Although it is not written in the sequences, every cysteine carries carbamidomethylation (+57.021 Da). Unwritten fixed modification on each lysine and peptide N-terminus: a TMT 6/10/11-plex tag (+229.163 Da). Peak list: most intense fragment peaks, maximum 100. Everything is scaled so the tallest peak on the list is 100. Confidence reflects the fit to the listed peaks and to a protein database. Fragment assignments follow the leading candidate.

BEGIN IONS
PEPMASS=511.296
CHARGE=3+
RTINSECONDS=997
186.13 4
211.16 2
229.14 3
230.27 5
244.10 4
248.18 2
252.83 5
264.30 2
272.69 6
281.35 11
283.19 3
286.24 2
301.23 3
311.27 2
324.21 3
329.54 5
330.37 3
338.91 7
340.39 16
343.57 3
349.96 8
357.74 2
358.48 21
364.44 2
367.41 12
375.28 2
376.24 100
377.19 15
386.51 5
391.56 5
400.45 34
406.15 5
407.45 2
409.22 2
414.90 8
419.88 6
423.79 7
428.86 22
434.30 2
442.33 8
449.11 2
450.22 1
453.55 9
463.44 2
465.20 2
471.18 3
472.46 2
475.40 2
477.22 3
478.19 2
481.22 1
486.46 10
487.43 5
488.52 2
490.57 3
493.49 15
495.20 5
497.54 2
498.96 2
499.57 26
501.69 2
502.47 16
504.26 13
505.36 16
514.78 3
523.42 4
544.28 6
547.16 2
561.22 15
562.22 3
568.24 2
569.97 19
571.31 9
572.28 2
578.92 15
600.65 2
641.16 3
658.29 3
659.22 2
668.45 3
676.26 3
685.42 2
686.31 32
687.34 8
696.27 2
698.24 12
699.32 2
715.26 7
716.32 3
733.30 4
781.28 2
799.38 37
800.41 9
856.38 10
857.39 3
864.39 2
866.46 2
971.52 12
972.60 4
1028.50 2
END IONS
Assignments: 376.24: y1 +K; 504.26: y2 +Q; 561.22: y3 +G; 281.35: y3++; 676.26: y4 +D; 733.30: y5 +G; 367.41: y5++; 423.79: y6++ +L; 442.33: b2 +VL; 571.31: b3 +E; 686.31: b4 +D; 799.38: b5 +L; 400.45: b5++; 856.38: b6 +G; 428.86: b6++; 971.52: b7 +D; 486.46: b7++; 1028.50: b8 +G; 578.92: b9++ +Q; 544.28: y3-NH3; 569.97: b9-H2O++; 301.23: a1; 505.36: prec-H2O+++; 377.19: y1 iso1; 562.22: y3 iso1; 572.28: b3 iso1; 687.34: b4 iso1; 800.41: b5 iso1; 857.39: b6 iso1; 972.60: b7 iso1
Top candidate: VLEDLGDGQK [99%]
Mods: only the fixed ones; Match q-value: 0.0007; Species: Homo sapiens; Precursor neutral mass: 1530.866 Da

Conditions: Species sampled: Homo sapiens. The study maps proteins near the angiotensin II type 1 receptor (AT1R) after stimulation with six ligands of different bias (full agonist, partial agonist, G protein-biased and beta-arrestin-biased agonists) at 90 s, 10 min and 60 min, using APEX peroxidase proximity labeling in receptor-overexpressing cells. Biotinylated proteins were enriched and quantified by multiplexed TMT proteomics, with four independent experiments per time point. The peptides come from proteins digested with trypsin. Fragmentation used: CID. Fragment tolerance: 0.5 m/z.